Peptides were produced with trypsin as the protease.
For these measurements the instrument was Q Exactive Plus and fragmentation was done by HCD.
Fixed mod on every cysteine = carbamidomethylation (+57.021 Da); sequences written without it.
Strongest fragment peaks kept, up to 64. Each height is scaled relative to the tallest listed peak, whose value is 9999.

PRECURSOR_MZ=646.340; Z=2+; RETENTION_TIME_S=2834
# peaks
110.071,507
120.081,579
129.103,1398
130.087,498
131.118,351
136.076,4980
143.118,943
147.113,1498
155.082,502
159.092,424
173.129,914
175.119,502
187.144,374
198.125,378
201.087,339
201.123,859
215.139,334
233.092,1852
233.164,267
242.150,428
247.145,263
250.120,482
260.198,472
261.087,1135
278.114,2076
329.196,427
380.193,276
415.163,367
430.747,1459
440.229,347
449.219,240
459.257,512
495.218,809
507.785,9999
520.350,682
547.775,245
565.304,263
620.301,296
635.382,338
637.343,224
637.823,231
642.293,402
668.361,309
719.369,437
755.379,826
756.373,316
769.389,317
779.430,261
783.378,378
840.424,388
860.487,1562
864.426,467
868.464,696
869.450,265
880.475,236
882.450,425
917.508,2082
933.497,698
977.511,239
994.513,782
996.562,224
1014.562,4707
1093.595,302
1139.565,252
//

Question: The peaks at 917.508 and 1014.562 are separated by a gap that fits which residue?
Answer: The spacing of 97.054 matches proline (P), whose residue mass is 97.053.

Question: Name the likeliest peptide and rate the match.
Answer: YNPGPQDFLLK
ID confidence: 0.99
Next best: none found

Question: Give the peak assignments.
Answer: immonium F = 120.081, y1-H2O = 129.103, y1-NH3 = 130.087, immonium Y = 136.076, y1 = 147.113, int PG = 155.082, a2 = 250.120, y2 = 260.198, b2-NH3 = 261.087, b2 = 278.114, int PGPQ = 380.193, b4-NH3 = 415.163, y7++ = 430.747, y8++ = 459.257, int PGPQD = 495.218, y9++ = 507.785, y4 = 520.350, y5 = 635.382, parent-NH3++ = 637.823, y7 = 860.487, y8 = 917.508, y9 = 1014.562

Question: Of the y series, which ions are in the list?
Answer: y1, y2, y4, y5, y7, y8 and y9.